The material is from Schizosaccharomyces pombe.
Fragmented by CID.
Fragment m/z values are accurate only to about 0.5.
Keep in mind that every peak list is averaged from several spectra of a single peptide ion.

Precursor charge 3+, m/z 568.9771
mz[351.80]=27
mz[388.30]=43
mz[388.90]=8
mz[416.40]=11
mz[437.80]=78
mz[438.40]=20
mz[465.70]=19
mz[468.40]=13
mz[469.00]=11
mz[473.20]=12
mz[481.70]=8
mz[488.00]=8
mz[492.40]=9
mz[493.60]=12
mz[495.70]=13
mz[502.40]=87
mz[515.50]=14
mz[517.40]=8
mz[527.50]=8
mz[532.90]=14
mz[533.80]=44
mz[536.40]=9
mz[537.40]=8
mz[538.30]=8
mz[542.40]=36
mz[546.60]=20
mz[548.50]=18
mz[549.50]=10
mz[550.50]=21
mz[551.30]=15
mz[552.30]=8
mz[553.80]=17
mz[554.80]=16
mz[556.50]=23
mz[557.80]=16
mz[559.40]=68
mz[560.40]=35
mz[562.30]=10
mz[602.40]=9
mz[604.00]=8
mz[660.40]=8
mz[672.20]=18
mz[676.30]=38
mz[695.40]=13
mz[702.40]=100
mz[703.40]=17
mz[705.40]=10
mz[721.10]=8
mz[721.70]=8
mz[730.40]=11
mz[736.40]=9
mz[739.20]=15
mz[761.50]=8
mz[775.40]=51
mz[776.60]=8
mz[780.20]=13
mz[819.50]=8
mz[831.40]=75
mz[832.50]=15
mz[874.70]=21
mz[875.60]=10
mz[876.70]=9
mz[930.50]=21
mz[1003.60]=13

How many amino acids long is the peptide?
Residues: 15.

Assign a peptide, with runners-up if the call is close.
HPSLLQVVEPLEESK (almost certain, 99%)

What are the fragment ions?
* 388.30 = b7^2+
* 416.40 = y7^2+
* 437.80 = b8^2+
* 465.70 = y8^2+
* 492.40 = y4
* 502.40 = b9^2+
* 515.50 = y9^2+
* 548.50 = b5
* 672.20 = b12^2+
* 676.30 = b6
* 702.40 = y6
* 703.40 = y6 isotope
* 736.40 = b13^2+ or y13^2+
* 775.40 = b7
* 776.60 = b7 isotope
* 780.20 = b14^2+
* 831.40 = y7
* 832.50 = y7 isotope
* 874.70 = b8
* 875.60 = b8 isotope
* 930.50 = y8
* 1003.60 = b9

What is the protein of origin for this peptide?
Protein kinase domain-containing protein ppk32 (ppk32, Q9P7X5), residues 90 to 104.